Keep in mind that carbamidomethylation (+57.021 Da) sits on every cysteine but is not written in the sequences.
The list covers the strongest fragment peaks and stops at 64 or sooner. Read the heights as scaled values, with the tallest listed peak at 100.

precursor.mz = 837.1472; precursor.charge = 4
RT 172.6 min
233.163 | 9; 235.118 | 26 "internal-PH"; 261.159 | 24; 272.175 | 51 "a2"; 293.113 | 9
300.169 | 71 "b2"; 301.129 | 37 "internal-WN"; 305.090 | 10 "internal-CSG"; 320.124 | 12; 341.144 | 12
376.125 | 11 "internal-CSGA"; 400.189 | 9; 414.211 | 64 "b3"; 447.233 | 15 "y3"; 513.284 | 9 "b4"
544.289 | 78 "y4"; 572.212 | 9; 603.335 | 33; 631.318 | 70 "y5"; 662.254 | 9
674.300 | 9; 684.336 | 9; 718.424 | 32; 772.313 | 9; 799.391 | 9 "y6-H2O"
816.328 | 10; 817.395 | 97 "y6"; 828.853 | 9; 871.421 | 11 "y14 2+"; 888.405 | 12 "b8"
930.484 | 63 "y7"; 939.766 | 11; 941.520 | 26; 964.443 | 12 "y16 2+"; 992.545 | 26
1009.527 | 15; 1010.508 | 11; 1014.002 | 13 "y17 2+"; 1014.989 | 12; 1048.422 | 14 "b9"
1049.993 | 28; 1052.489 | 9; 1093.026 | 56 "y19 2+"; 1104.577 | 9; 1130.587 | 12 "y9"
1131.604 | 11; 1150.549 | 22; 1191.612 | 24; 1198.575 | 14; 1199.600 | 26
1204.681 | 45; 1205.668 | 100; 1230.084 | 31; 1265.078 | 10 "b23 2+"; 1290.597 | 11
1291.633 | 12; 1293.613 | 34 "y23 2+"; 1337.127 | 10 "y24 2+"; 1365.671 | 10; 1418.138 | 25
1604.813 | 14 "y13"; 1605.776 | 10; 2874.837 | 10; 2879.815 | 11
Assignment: IWNVCSGACLSAVDAHSQVCSILWSPHYK
Assignment confidence: firm
Competing matches: n/a
Monoisotopic mass: 3344.5529 Da
Backbone bonds with an ion: 18 of 28
Source protein: Cell division cycle protein 20 homolog (CDC20, Q12834)
Protein positions: 384-412
Organism: Homo sapiens
Order not shown by the fragments: I1-W2, G7-A8, S11-A12, D14-A15, S17-C20, S21-I22, H27-K29

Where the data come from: The analysed material came from Homo sapiens. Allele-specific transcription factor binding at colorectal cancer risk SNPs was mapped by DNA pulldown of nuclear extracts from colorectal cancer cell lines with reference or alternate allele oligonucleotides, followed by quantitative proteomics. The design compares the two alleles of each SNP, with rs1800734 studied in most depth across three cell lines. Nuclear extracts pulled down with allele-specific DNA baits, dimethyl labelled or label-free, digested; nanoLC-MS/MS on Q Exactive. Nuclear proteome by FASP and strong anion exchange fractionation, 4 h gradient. Sample details: strain: LoVo. Peptides were produced with trypsin as the protease. The spectra were recorded with HCD fragmentation.